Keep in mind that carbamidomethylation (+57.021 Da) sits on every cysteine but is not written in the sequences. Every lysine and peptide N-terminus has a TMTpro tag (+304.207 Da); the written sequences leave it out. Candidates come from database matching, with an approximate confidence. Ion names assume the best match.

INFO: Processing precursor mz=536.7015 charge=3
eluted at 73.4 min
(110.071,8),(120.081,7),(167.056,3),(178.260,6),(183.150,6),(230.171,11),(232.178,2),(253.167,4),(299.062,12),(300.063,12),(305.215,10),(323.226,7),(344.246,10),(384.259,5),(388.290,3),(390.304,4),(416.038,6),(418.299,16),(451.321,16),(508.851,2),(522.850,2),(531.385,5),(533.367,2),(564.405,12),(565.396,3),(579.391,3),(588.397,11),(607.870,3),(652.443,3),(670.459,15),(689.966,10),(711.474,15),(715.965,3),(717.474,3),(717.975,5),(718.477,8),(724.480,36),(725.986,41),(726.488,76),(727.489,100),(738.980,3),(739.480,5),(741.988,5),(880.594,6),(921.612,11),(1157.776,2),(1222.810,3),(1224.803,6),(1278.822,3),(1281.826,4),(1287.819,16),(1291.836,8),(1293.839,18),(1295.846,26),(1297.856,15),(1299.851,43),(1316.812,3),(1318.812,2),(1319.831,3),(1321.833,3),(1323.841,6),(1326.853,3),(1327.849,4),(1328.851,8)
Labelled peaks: y(1) = 451.321, y(2) = 564.405, y(3) = 711.474, y(5) = 921.612, b(1) = 418.299, b(2) = 531.385, b(3)^2 = 344.246, b(6)^2 = 522.850, b(7) = 1157.776, b(7)^2 = 579.391, b(3)-NH3 = 670.459, b(4)-NH3^2 = 384.259, b(5)-NH3 = 880.594, a(1) = 390.304, immonium F = 120.081, tag ion = 305.215
Peptide: IIRPIFLK
Probability correct: 90%
Not ruled out: LLRPLFIK (confidence 10%)
I/L variants: identical fragment masses.
Elemental formula: C66[13C]14H136N14[15N]4O15 | Precursor error: +2.7 ppm | Explained intensity: 19% | Cleavages seen: 6 of 7 | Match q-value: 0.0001 | Observed mass: 1607.083 Da | Order not fixed by the main ion series: P4-I5

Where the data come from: Sample species: Mus musculus. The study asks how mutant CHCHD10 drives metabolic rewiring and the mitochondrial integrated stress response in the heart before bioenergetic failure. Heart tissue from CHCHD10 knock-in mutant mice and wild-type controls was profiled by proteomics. The sample: material: heart. Enzyme used for proteolysis: trypsin. The instrument in this experiment was Orbitrap Fusion Lumos; ions were fragmented by HCD.